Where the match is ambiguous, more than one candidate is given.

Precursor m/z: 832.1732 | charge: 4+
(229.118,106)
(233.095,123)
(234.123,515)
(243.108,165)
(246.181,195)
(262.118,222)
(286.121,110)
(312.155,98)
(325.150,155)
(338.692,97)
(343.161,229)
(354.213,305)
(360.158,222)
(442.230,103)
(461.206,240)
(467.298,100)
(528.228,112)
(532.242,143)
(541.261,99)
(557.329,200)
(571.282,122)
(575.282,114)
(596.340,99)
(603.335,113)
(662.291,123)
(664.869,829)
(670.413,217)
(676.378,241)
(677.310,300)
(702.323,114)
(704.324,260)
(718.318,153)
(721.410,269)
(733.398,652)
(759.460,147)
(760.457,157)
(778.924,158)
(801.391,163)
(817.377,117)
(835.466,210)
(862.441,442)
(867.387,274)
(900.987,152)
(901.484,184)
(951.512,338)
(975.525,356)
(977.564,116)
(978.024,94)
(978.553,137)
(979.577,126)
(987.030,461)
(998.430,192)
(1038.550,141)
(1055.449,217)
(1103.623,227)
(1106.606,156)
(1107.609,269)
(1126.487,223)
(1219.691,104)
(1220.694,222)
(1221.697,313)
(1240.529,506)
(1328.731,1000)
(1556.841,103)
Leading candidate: YPQSVEYMGANIATMLDIPQKLEGPGYALR, 0.90; or PYQSVEYMGANIATMLDIPQKLEGPGYALR, 0.05
These differ by one swap of neighbours.
Modified residues: none; Chemical formula: C149H233N37O45S2; Precursor error: +3.4 ppm; Intensity explained: 63%; Protein: Methyl-coenzyme M reductase I subunit beta (mcrB, O27236); Taxon: Methanothermobacter thermautotrophicus
Assigned peaks (best match): {"int VE": 229.118, "int TM": 233.095, "int GAN": 243.108, "y_6 2+": 338.692, "int PQK": 354.213, "int MLD": 360.158, "int TMLD": 461.206, "int IPQK": 467.298, "int PQSVE": 541.261, "b_5": 575.282, "int PQKLE": 596.340, "y_12 2+": 664.869, "y_6": 676.378, "b_6": 704.324, "y_13 2+": 721.410, "y_7": 733.398, "y_14 2+": 778.924, "y_15 2+": 835.466, "y_8": 862.441, "b_7": 867.387, "y_16 2+": 900.987, "y_16 2+ iso1": 901.484, "y_17 2+": 951.512, "y_9": 975.525, "y_18-H2O 2+": 978.024, "y_18 2+": 987.030, "b_8": 998.430, "b_9": 1055.449, "y_10": 1103.623, "b_10": 1126.487, "b_11": 1240.529, "y_12": 1328.731, "y_14": 1556.841}

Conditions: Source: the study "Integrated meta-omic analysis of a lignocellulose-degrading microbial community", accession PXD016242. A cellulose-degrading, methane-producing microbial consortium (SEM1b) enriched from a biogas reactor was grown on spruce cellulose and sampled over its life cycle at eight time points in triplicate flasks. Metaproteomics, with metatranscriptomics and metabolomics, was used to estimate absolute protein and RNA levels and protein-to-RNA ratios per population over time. Conditions of this sample: organism: SEM1b microbial consortium (Ruminiclostridium thermocellum, Coprothermobacter proteolyticus, Methanothermobacter thermautotrophicus and others); material: cells from culture; medium: spruce cellulose medium; time: 18 h. Digested with trypsin. Spectra were acquired by HCD fragmentation; the instrument was Q Exactive.